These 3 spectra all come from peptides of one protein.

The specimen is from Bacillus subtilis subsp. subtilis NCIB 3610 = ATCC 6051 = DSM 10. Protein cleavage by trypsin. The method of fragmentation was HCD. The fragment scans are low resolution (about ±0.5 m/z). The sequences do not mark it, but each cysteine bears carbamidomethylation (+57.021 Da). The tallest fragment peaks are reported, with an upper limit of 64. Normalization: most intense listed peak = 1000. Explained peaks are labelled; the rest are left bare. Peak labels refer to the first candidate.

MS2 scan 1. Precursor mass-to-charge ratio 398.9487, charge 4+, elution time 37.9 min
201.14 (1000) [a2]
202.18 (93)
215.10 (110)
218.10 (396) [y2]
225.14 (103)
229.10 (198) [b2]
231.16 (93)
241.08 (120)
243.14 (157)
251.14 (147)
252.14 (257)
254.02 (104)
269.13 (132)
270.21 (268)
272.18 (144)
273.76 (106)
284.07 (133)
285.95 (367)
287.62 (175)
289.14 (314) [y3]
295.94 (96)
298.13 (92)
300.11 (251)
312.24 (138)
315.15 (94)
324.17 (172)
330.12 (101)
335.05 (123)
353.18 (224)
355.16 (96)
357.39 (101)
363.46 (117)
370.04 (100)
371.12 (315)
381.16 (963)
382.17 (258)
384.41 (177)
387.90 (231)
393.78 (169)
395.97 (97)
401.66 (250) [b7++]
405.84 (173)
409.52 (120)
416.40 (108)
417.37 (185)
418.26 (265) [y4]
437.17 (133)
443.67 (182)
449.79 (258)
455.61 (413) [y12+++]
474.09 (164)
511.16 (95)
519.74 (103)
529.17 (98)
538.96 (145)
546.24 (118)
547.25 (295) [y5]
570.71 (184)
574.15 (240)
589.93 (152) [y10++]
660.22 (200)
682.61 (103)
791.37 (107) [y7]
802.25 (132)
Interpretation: DLDAHLHMLEEAAK [confident, 99%]

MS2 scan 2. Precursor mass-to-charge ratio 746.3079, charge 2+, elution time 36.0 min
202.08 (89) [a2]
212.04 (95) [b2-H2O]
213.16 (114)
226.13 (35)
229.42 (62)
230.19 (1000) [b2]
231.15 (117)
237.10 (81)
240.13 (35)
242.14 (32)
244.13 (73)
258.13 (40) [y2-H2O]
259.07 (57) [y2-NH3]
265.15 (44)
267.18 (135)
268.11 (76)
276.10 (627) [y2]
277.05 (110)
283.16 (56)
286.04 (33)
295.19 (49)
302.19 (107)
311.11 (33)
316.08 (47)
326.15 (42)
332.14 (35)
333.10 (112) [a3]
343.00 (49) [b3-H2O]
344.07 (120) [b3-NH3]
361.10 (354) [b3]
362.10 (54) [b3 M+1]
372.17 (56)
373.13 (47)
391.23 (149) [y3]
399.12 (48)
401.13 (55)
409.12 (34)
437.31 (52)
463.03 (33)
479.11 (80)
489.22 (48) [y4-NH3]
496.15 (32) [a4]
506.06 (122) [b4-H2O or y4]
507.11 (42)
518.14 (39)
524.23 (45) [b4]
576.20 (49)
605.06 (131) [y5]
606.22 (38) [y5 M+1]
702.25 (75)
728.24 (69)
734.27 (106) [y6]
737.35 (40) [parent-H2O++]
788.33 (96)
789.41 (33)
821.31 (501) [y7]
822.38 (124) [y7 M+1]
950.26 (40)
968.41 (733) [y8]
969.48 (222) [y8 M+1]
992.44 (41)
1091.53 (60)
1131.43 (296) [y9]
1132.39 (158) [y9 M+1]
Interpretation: DNMYFSEVDDTR [confident, 99%]

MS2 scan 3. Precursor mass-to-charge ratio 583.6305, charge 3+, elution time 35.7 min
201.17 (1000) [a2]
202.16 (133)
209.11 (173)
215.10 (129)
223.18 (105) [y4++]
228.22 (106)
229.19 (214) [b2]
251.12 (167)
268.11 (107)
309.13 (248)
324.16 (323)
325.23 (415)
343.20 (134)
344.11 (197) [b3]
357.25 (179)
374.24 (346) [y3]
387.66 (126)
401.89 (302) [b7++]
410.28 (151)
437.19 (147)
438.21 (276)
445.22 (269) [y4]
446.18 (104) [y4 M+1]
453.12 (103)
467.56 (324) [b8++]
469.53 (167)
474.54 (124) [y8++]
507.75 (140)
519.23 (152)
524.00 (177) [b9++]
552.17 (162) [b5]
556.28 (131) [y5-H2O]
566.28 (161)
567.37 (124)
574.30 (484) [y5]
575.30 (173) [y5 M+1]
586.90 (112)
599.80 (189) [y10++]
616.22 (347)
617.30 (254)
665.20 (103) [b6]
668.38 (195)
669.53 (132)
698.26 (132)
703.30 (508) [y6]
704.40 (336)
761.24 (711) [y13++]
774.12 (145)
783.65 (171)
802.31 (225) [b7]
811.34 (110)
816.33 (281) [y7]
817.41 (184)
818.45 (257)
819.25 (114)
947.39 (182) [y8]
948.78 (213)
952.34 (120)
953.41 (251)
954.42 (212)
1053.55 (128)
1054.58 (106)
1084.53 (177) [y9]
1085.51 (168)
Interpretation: DLDAHLHMLEEAAKR [confident, 99%]

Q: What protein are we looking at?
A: Threonine--tRNA ligase 2 (thrZ, P18256).

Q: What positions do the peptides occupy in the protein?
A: DLDAHLHMLEEAAK (230-243), DLDAHLHMLEEAAKR (230-244), DNMYFSEVDDTR (317-328).

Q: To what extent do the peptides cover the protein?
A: Residue count: 27 covered of 638 total (4%).